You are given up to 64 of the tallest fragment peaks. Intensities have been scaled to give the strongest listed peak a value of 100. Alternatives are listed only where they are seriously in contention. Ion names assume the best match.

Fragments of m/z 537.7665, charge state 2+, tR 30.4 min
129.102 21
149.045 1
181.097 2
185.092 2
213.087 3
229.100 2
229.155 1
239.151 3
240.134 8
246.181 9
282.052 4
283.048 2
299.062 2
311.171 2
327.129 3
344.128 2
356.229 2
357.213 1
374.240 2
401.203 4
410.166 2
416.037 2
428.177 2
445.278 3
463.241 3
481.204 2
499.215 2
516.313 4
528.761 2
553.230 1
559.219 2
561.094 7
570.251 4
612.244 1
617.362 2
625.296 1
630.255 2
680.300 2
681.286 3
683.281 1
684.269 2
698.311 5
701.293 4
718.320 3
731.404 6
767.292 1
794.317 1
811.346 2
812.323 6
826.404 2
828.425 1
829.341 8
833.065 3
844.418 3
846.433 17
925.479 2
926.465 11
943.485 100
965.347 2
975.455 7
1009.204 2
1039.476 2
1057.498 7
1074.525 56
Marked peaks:
246.181,y2 +KV
374.240,y3 +Q
445.278,y4 +A
516.313,y5 +A
617.362,y6 +T
731.404,y7 +N
846.433,y8 +D
943.485,y9 +P
229.100,b2 +MP
344.128,b3 +D
559.219,b5 +NT
630.255,b6 +A
701.293,b7 +A
229.155,y2-NH3
356.229,y3-H2O
357.213,y3-NH3
828.425,y8-H2O
925.479,y9-H2O
926.465,y9-NH3
463.241,y9-H2O^2+
612.244,b6-H2O
683.281,b7-H2O
684.269,b7-NH3
811.346,b8-H2O
812.323,b8-NH3
528.761,precursor-H2O^2+
1074.525,precursor
185.092,internal PD-CO
213.087,internal PD
327.129,internal PDN
428.177,internal PDNT
499.215,internal PDNTA
570.251,internal PDNTAA
Peptide: MPDNTAAQKV, high, 99%
Mods: none | Elemental formula: C44H75N13O16S | Precursor error: +0.8 ppm

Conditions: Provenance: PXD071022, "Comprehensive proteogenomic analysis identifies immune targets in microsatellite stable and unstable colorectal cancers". Material from Homo sapiens was analysed. Conditions of this sample: material: primary tumor tissue (rectum); clinical group: rectum adenocarcinoma; extract: HLA class I peptides (W6/32 immunoprecipitation). No protease was added before measurement. Spectrometer: Orbitrap Ascend.